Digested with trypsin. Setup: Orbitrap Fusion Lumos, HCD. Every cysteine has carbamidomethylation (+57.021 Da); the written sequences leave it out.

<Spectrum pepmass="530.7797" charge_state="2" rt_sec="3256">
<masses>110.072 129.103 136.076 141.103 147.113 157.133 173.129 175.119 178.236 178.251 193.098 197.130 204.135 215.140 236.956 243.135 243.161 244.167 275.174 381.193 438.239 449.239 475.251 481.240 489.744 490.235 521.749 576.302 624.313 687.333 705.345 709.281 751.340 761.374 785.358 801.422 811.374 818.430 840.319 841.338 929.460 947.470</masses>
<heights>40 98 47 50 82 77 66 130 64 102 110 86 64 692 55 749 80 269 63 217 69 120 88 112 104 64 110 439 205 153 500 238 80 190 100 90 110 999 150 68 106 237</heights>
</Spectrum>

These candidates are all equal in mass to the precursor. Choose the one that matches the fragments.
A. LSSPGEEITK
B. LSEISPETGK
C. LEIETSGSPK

Candidate C, LEIETSGSPK. Tally of matched b and y ions: 2 for A, 3 for B and 8 for C.

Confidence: very strong, 99%
Assignments: 129.103 = y1-H2O+ | 147.113 = y1+ | 215.140 = a2+ | 243.135 = b2+ | 244.167 = y2+ | 475.251 = y5+ | 576.302 = y6+ | 687.333 = y7-H2O+ | 705.345 = y7+ | 818.430 = y8+ | 929.460 = y9-H2O+ | 947.470 = y9+